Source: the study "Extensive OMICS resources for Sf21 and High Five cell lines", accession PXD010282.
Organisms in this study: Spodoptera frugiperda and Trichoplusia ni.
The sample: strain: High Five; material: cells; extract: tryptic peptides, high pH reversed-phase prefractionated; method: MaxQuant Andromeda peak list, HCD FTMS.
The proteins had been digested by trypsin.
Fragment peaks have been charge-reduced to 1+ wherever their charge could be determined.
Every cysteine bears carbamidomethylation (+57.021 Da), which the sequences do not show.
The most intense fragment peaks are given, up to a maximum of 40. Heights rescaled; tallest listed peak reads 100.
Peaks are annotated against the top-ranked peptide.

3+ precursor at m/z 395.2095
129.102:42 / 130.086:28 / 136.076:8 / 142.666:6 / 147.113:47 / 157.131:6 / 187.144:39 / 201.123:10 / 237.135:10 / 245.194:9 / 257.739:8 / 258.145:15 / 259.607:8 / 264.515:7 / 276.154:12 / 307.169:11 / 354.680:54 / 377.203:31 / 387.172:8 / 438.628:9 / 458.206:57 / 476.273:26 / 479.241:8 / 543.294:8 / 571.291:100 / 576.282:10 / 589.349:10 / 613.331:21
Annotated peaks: {"y1-18": 129.102, "y1-17": 130.086, "y1": 147.113, "int VT": 201.123, "int HV": 237.135, "y2-18": 258.145, "y2": 276.154, "y5^2": 307.169, "b7^2": 354.680, "y3": 377.203, "b4": 387.172, "b5": 458.206, "y4": 476.273, "a6": 543.294, "b6": 571.291, "y5": 613.331}
Peptide candidates:
1. M[Oxidation]S[Dehydrated]VAALHVTEK (confidence 0.85)
2. other (confidence 0.15)
Theoretical neutral mass: 1182.6067 Da; Precursor error: -0.0 ppm; Cleavages seen: 7 of 10; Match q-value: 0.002; Measured neutral mass: 1182.607 Da; Residues the ladder does not order: M1-A4